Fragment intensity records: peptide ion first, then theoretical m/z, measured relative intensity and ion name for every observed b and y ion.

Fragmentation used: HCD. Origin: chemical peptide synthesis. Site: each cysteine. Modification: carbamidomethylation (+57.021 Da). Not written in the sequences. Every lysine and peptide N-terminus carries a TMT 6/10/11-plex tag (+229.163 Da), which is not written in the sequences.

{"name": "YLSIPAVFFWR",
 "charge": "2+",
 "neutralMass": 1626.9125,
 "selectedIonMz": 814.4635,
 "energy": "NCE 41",
 "mz_array": [175.119,361.198,393.234,506.318,508.267,593.350,655.335,706.434,754.404,803.486,825.441,874.524,922.493,973.592,1035.577,1120.660,1122.609,1235.693],
 "intensity_array": [61,14,81,54,11,100,9,74,4,4,3,38,44,13,7,3,18,15],
 "label": ["y1","y2","b1","b2","y3","b3","y4","b4","y5","b5","y6","b6","y7","b7","y8","b8","y9","y10"]}

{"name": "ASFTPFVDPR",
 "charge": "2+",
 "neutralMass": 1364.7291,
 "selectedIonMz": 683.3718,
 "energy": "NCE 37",
 "mz_array": [175.119,272.172,301.207,388.239,535.308,636.355,880.477,979.545,1094.572],
 "intensity_array": [17,100,6,6,12,17,3,2,16],
 "label": ["y1","y2","b1","b2","b3","b4","b6","b7","b8"]}

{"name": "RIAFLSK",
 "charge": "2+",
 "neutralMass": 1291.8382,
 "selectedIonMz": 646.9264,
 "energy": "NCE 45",
 "mz_array": [376.276,386.271,463.308,499.355,570.393,576.392,717.461,723.460,794.497,830.545,907.581,917.577],
 "intensity_array": [72,100,71,8,13,41,21,33,40,17,33,23],
 "label": ["y1","b1","y2","b2","b3","y3","b4","y4","y5","b5","y6","b6"]}

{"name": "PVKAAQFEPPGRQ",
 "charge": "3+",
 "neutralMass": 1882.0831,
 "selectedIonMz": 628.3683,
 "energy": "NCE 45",
 "mz_array": [147.076,303.178,327.223,360.199,392.278,426.291,427.797,457.252,463.315,527.345,554.305,600.879,665.400,683.347,713.927,729.407,783.549,830.416,854.586,925.624,958.474,1029.511,1053.682,1100.548,1556.875],
 "intensity_array": [6,3,2,5,16,11,19,15,18,38,100,8,6,3,1,2,2,4,1,2,3,3,2,4,1],
 "label": ["y1","y2","b1","y3","b3++","b2","b4++","y4","b5++","b6++","y5","b7++","b8++","y6","b9++","y11++","b3","y7","b4","b5","y8","y9","b6","y10","y12"]}

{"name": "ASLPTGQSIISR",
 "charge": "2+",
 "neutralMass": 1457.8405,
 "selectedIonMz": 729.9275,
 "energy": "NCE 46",
 "mz_array": [175.119,262.151,301.207,375.235,388.239,488.319,501.323,575.351,598.376,699.424,703.410,756.445,760.431,861.479,884.504,958.532,971.536,1071.616,1158.648],
 "intensity_array": [46,14,61,9,100,6,79,6,3,15,2,12,7,5,9,16,7,3,4],
 "label": ["y1","y2","b1","y3","b2","y4","b3","y5","b4","b5","y6","b6","y7","y8","b7","y9","b8","y10","y11"]}

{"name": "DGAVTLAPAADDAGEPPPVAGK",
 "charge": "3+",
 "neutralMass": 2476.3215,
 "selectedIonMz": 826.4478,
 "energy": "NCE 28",
 "mz_array": [350.731,376.276,399.258,433.297,447.784,504.334,572.324,603.403,673.372,700.456,786.456,797.508,857.493,894.561,1023.604,1025.583,1080.625,1096.620,1211.647,1326.674,1397.711,1454.732,1583.775],
 "intensity_array": [8,1,25,5,100,5,4,1,4,10,11,11,44,47,1,3,3,2,1,2,1,1,16],
 "label": ["y5++","y1","y6++","y2","y7++","y3","b4","y4","b5","y5","b6","y6","b7","y7","y8","b9","y9","b10","b11","b12","b13","b14","b15"]}

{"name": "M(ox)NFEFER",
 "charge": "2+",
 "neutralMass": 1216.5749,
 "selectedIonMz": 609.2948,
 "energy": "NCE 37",
 "mz_array": [175.119,304.162,377.206,451.230,491.249,580.273,638.317,727.341,767.360,841.384,914.428,1043.471],
 "intensity_array": [100,5,4,36,7,7,4,6,9,17,3,2],
 "label": ["y1","y2","b1","y3","b2","y4","b3","y5","b4","y6","b5","b6"]}

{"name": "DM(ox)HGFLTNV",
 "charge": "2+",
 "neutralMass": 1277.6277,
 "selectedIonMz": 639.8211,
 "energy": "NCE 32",
 "mz_array": [232.129,333.177,343.660,345.197,417.194,446.261,473.736,524.260,581.282,629.291,686.313,833.381,946.465,1047.513],
 "intensity_array": [15,11,50,11,100,3,51,15,25,15,12,17,14,3],
 "label": ["y2","y3","b4++","b1","b5++","y4","b6++","b7++","b8++","b3","b4","b5","b6","b7"]}

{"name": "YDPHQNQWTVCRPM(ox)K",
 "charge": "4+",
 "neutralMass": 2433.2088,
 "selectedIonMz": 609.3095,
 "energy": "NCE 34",
 "mz_array": [371.690,376.276,393.234,435.719,468.751,492.740,508.260,518.286,556.770,568.810,605.313,610.642,620.364,637.976,642.992,661.849,725.878,742.372,782.900,846.929],
 "intensity_array": [3,3,2,4,2,2,100,4,3,8,10,16,2,5,37,8,5,5,10,12],
 "label": ["b4++","y1","b1","b5++","y5++","b6++","b2","y6++","b7++","y7++","b3","y12+++","y3","b13+++","y13+++","y8++","y9++","b4","y10++","y11++"]}

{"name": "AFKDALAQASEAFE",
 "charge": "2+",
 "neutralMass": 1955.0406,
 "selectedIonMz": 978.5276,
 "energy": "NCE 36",
 "mz_array": [148.060,295.129,301.207,366.166,448.276,495.209,588.363,652.392,687.911,731.427,795.948,805.534,831.467,905.001,920.561,991.598,1104.682,1175.719,1303.777,1374.815],
 "intensity_array": [11,31,15,3,5,1,57,100,57,39,47,4,22,2,18,9,10,9,5,2],
 "label": ["y1","y2","b1","y3","b2","y4","b7++","b8++","b9++","b10++","b11++","b3","b12++","b13++","b4","b5","b6","b7","b8","b9"]}

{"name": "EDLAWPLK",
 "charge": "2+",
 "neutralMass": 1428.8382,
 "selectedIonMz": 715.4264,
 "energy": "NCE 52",
 "mz_array": [359.213,376.276,474.240,489.360,586.413,587.324,658.361],
 "intensity_array": [16,20,100,5,10,24,12],
 "label": ["b1","y1","b2","y2","y3","b3","b4"]}

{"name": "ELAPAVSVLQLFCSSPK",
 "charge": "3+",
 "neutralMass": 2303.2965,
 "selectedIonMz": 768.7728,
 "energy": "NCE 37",
 "mz_array": [237.168,359.213,376.276,472.297,473.328,543.334,560.361,640.387,647.393,711.424,807.423,810.492,897.524,954.492,996.593,1067.576,1109.677,1195.634,1237.735,1308.718,1350.819],
 "intensity_array": [2,4,17,8,100,56,27,3,33,40,37,24,32,39,20,11,14,5,6,2,1],
 "label": ["y2++","b1","y1","b2","y2","b3","y3","b4","y4","b5","y5","b6","b7","y6","b8","y7","b9","y8","b10","y9","b11"]}